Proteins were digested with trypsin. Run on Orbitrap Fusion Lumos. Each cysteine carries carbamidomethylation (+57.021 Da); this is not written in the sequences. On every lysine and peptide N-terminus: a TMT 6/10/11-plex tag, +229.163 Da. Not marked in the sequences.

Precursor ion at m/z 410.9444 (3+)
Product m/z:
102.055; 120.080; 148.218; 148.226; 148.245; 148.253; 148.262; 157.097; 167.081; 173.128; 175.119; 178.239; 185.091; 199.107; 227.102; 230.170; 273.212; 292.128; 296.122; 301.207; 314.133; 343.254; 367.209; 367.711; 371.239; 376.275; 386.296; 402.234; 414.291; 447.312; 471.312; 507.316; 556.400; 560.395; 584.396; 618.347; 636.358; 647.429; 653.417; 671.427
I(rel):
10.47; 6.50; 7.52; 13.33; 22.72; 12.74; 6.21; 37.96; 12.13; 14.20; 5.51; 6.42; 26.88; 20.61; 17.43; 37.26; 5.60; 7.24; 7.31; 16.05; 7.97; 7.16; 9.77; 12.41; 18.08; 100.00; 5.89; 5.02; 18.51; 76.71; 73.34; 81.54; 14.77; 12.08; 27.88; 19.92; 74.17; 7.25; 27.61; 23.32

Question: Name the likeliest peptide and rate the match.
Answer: AIGISLAK [firm, 98%]

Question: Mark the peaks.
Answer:
y1	376.275
y2	447.312
b3	471.312
tag ion	230.170
b4	584.396
b5-H2O	653.417
b5	671.427
b2	414.291
b1	301.207
a4	556.400
y3	560.395
y4	647.429
a2	386.296
a1	273.212

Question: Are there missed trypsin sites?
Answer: No, none.

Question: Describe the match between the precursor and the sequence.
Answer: m/z calculated: 410.9444. Resulting error: +0.1 ppm.